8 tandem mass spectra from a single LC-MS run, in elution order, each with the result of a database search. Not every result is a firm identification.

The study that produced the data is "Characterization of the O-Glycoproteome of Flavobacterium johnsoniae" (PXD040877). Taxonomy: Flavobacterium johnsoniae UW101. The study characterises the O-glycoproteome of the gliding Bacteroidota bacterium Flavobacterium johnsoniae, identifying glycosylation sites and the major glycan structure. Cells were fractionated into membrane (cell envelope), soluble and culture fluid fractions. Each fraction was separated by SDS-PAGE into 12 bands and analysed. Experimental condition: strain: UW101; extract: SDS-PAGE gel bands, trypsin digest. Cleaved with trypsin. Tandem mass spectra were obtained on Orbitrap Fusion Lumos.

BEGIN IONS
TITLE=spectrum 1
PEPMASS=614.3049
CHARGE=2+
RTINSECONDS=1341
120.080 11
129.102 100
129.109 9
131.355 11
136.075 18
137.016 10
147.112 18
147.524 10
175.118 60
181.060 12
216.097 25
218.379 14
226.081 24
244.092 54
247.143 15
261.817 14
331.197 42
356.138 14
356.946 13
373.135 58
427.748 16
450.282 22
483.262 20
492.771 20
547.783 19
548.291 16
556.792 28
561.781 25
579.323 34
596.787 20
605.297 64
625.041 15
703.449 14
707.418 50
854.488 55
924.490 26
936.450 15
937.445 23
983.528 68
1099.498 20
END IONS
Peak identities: 175.118 = y1+ +R | 450.282 = y3+ +FK | 579.323 = y4+ +E | 707.418 = y5+ +K | 854.488 = y6+ +F | 427.748 = y6++ | 983.528 = y7+ +E | 556.792 = y8++ +E | 244.092 = b2+ +NE | 373.135 = b3+ +E | 483.262 = y7-H2O++ | 547.783 = y8-H2O++ | 226.081 = b2-H2O+ | 216.097 = a2+ | 605.297 = p-NH3++ | 120.080 = imm F
Suggested sequence: NEEFKEFKR picked at isotope +1 - fairly confident, 90%
Calculated mass: 1225.6091 Da; Bonds covered: 7 of 8; Source protein: Peptide chain release factor 3 (prfC, A5FIJ7); Residues whose order the peaks leave open: F7-K8

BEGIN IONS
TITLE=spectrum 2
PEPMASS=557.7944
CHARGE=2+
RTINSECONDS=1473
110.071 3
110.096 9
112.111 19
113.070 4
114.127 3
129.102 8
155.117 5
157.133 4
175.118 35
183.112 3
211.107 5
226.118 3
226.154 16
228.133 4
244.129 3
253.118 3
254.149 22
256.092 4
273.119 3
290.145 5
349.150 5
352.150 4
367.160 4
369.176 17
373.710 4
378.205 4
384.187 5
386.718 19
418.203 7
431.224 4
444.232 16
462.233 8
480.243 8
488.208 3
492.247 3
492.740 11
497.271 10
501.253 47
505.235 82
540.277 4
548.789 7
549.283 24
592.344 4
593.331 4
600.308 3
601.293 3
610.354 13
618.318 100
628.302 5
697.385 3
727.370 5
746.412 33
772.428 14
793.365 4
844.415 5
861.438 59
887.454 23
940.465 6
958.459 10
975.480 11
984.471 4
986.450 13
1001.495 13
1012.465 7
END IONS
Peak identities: 175.118 = y1+ +R | 290.145 = y2+ +D | 418.203 = y3+ +Q | 505.235 = y4+ +S | 253.118 = y4++ | 618.318 = y5+ +L | 746.412 = y6+ +K | 373.710 = y6++ | 861.438 = y7+ +D | 431.224 = y7++ | 975.480 = y8+ +N | 254.149 = b2+ +[Delta:H(2)C(2)]-IN | 369.176 = b3+ +D | 497.271 = b4+ +K | 610.354 = b5+ +L | 697.385 = b6+ +S | 940.465 = b8+ +QD | 273.119 = y2-NH3+ | 488.208 = y4-NH3+ | 600.308 = y5-H2O+ | 601.293 = y5-NH3+ | 844.415 = y7-NH3+ | 958.459 = y8-NH3+ | 352.150 = b3-NH3+ | 480.243 = b4-NH3+ | 592.344 = b5-H2O+ | 593.331 = b5-NH3+ | 112.111 = a1+ | 226.154 = a2+ | 548.789 = p-H2O++ | 549.283 = p-NH3++ | 244.129 = internal DK
Suggested sequence: [Delta:H(2)C(2)]-INDKLSQDR - tentative, 45%

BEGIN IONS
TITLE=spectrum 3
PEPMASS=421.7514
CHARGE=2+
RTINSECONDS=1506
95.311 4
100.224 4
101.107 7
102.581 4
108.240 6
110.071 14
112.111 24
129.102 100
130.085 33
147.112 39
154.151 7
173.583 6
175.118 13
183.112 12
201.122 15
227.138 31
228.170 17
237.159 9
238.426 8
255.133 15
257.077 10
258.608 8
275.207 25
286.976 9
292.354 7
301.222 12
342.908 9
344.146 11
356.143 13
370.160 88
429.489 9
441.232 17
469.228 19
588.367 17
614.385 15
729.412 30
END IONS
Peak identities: 147.112 = y1+ +K | 275.207 = y2+ +K | 588.367 = y5+ +DVV | 255.133 = b2+ +[Delta:H(2)C(2)]-LD | 370.160 = b3+ +D | 469.228 = b4+ +V | 129.102 = y1-H2O+ | 130.085 = y1-NH3+ | 112.111 = a1+ | 227.138 = a2+ | 441.232 = a4+ | 228.170 = internal VK | 101.107 = imm K
Suggested sequence: [Delta:H(2)C(2)]-LDDVVKK - leaning, 75%

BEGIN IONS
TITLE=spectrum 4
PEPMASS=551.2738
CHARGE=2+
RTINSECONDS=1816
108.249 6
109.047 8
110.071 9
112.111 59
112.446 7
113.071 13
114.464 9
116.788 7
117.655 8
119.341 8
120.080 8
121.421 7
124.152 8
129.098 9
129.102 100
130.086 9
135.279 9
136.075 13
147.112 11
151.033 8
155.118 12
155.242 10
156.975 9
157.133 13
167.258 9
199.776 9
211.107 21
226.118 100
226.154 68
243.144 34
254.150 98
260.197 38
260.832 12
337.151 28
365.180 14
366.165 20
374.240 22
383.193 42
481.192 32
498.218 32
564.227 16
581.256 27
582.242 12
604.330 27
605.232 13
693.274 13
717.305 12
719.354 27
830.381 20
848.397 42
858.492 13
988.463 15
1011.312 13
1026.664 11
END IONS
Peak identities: 260.197 = y2+ +KI | 374.240 = y3+ +N | 604.330 = y5+ +TE | 719.354 = y6+ +D | 848.397 = y7+ +E | 254.150 = b2+ +[Delta:H(2)C(2)]-IN | 383.193 = b3+ +E | 498.218 = b4+ +D | 830.381 = y7-H2O+ | 365.180 = b3-H2O+ | 366.165 = b3-NH3+ | 481.192 = b4-NH3+ | 581.256 = b5-H2O+ | 582.242 = b5-NH3+ | 112.111 = a1+ | 226.154 = a2+ | 243.144 = internal NK
Suggested sequence: [Delta:H(2)C(2)]-INEDTENKI - leaning, 80%

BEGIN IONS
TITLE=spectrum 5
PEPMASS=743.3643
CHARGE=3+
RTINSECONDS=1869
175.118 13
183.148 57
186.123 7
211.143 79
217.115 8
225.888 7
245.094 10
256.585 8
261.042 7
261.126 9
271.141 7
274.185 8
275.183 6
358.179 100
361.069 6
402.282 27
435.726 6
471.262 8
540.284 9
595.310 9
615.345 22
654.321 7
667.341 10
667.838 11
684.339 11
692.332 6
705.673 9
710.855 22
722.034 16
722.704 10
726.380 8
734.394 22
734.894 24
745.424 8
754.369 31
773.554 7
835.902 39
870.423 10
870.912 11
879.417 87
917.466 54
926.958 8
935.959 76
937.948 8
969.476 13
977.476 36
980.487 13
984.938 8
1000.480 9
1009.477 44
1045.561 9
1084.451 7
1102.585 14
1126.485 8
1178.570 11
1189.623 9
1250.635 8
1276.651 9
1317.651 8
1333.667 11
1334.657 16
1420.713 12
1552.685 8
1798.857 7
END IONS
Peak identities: 175.118 = y1+ +R | 274.185 = y2+ +V | 402.282 = y3+ +K | 745.424 = y6+ +EVD | 917.466 = y8+ +GD | 1045.561 = y9+ +K | 1102.585 = y10+ +G | 1189.623 = y11+ +S | 595.310 = y11++ | 1276.651 = y12+ +S | 1333.667 = y13+ +G | 667.341 = y13++ | 710.855 = y14++ +S | 754.369 = y15++ +S | 835.902 = y16++ +Y | 879.417 = y17++ +S | 935.959 = y18++ +L | 1009.477 = y19++ +M[Oxidation] | 211.143 = b2+ +[Delta:H(2)C(2)]-IA | 358.179 = b3+ +M[Oxidation] | 471.262 = b4+ +L | 870.912 = y17-NH3++ | 926.958 = y18-H2O++ | 977.476 = y19-CH4SO++ | 1000.480 = y19-H2O++ | 540.284 = b5-H2O+ | 183.148 = a2+ | 722.034 = p-CH4SO+++ | 186.123 = internal GK | 261.126 = internal M[Oxidation]L | 667.838 = y13++ isotope
Suggested sequence: [Delta:H(2)C(2)]-IAM[Oxidation]LSYSSGSSGKGDEVDKVR - fairly confident, 85%
Calculated mass: 2227.0791 Da; Bonds covered: 16 of 20; Source protein: Phosphate acetyltransferase (Fjoh_3529, A5FE25); Residues whose order the peaks leave open: I1-A2, G14-D15, E16-D18

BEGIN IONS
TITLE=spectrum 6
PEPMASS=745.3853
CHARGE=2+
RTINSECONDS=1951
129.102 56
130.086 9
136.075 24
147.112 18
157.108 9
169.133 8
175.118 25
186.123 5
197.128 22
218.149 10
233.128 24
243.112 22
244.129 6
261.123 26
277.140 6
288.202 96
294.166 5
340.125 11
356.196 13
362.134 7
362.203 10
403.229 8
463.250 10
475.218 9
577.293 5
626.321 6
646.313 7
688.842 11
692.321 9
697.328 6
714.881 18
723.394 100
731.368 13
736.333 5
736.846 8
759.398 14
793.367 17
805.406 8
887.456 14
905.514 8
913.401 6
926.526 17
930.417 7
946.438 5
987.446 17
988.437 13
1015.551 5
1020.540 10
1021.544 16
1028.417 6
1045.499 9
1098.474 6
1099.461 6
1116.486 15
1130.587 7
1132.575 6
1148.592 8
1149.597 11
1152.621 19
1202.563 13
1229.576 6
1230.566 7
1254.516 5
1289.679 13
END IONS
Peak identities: 175.118 = y1+ +R | 288.202 = y2+ +L | 403.229 = y3+ +D | 646.313 = y5+ +NE | 759.398 = y6+ +L | 887.456 = y7+ +Q | 1015.551 = y8+ +K | 1130.587 = y9+ +D | 197.128 = b2+ +[Delta:H(2)C(2)]-LG | 475.218 = b4+ +YD | 731.368 = b6+ +KQ | 1202.563 = b10+ | 157.108 = y1-H2O+ | 169.133 = a2+ | 136.075 = imm Y
Suggested sequence: [Delta:H(2)C(2)]-LGYDKQLNEDLR - tentative, 60%

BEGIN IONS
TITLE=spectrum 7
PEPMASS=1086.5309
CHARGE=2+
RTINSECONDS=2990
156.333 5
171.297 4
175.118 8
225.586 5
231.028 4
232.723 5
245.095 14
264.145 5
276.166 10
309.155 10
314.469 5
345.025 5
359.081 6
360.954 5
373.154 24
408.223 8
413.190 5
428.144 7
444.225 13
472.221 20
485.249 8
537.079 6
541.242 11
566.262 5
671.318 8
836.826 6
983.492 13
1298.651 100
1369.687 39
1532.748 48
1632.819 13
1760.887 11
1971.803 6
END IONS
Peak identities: 175.118 = y1+ +R | 485.249 = y3+ +YF | 671.318 = y5+ +GE | 983.492 = y9+ | 1298.651 = y12+ +PFA | 1369.687 = y13+ +A | 1532.748 = y14+ +Y | 541.242 = b5+ | 245.095 = internal PM[Oxidation] | 373.154 = internal PM[Oxidation]Q | 444.225 = internal PFAGA | 472.221 = internal PM[Oxidation]QV
Suggested sequence: PAPM[Oxidation]QVYAPFAGAAIGEYFR - leaning, 80%

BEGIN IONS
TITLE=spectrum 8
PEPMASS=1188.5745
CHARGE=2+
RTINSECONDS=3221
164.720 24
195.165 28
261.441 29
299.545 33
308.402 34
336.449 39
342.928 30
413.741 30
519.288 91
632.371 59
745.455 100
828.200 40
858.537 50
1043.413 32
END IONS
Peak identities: 519.288 = y5+ | 632.371 = y6+ +L | 745.455 = y7+ +L | 858.537 = y8+ +I
Suggested sequence: GGGGNSGSN[Deamidated]GGGPSLM[Oxidation]DVILLSSLGR - tentative, 50%; alternatively GGGGN[Deamidated]SGSNGGGPSLM[Oxidation]DVILLSSLGR - doubtful, 10%